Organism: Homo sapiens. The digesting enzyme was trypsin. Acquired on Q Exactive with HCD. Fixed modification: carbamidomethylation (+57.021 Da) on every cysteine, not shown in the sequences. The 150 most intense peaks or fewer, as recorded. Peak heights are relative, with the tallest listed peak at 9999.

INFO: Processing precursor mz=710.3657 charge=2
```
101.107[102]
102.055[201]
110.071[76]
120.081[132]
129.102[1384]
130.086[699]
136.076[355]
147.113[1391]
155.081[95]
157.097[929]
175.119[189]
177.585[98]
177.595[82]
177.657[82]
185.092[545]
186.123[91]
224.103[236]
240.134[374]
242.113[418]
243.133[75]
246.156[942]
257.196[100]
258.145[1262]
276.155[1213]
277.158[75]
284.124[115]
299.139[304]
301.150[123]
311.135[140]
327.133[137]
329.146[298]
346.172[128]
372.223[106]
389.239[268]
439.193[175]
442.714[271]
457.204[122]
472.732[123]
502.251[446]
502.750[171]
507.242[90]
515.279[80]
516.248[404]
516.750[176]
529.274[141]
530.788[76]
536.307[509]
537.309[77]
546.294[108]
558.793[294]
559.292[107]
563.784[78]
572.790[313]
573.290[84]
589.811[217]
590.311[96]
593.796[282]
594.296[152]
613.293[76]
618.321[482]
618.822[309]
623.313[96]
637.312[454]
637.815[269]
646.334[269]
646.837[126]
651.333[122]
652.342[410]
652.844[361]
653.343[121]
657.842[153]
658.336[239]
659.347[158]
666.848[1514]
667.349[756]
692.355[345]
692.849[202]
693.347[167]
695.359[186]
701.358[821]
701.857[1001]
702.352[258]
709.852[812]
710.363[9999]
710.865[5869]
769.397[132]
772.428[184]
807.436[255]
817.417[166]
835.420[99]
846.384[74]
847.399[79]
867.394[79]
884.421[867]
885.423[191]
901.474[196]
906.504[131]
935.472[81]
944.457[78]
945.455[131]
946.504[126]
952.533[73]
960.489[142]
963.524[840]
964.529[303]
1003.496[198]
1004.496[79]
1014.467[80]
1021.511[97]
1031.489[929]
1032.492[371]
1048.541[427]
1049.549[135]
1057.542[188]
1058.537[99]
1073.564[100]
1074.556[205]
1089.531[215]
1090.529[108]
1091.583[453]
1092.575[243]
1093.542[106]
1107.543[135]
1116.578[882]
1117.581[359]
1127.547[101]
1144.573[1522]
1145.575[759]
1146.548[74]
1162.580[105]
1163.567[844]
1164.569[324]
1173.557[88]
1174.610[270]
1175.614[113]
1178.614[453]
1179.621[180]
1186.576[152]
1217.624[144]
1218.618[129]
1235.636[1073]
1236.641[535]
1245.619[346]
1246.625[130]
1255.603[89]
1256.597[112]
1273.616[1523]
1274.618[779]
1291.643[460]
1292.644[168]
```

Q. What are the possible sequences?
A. SPGSQGVRDFIEK
Estimated confidence: 99%
Also possible: -

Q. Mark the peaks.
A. 147.11 (y1) | 276.16 (y2) | 389.24 (y3) | 536.31 (y4) | 651.33 (y5) | 807.44 (y6) | 906.50 (y7) | 963.52 (y8) | 1091.58 (y9) | 546.29 (y9++) | 1178.61 (y10) | 589.81 (y10++) | 1235.64 (y11) | 618.32 (y11++) | 666.85 (y12++) | 185.09 (b2) | 242.11 (b3) | 329.15 (b4) | 457.20 (b5) | 613.29 (b7) | 769.40 (b8) | 884.42 (b9) | 442.71 (b9++) | 1031.49 (b10) | 516.25 (b10++) | 1144.57 (b11) | 572.79 (b11++) | 1273.62 (b12) | 637.31 (b12++) | 129.10 (y1-H2O) | 130.09 (y1-NH3) | 258.15 (y2-H2O) | 946.50 (y8-NH3) | 1073.56 (y9-H2O) | 1074.56 (y9-NH3) | 1217.62 (y11-H2O) | 657.84 (y12-H2O++) | 658.34 (y12-NH3++) | 224.10 (b3-H2O) | 311.14 (b4-H2O) | 439.19 (b5-H2O) | 867.39 (b9-NH3) | 1014.47 (b10-NH3) | 507.24 (b10-H2O++) | 1127.55 (b11-NH3) | 563.78 (b11-H2O++) | 1255.60 (b12-H2O) | 1256.60 (b12-NH3) | 157.10 (a2) | 301.15 (a4) | 1003.50 (a10) | 1116.58 (a11) | 1245.62 (a12) | 701.36 (prec-H2O++) | 701.86 (prec-NH3++) | 710.36 (prec++) | 155.08 (int. PG) | 243.13 (int. IE) | 101.11 (imm(K)) | 102.06 (imm(E)) | 120.08 (imm(F)) | 277.16 (y2 13C) | 516.75 (b10++ 13C) | 537.31 (y4 13C) | 573.29 (b11++ 13C) | 590.31 (y10++ 13C) | 618.82 (y11++ 13C) | 637.82 (b12++ 13C) | 667.35 (y12++ 13C) | 702.35 (prec-NH3++ 13C) | 710.87 (prec++ 13C) | 885.42 (b9 13C) | 964.53 (y8 13C) | 1004.50 (a10 13C) | 1032.49 (b10 13C) | 1117.58 (a11 13C) | 1145.58 (b11 13C) | 1179.62 (y10 13C) | 1218.62 (y11-H2O 13C) | 1236.64 (y11 13C) | 1246.63 (a12 13C) | 1274.62 (b12 13C)

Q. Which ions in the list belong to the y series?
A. y1, y2, y3, y4, y5, y6, y7, y8, y9, y10, y11 and y12.

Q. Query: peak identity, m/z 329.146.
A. At m/z 329.146: b4, corresponding to the first 4 residues (SPGS), charge 1+.

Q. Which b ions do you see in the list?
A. b2, b3, b4, b5, b7, b8, b9, b10, b11 and b12.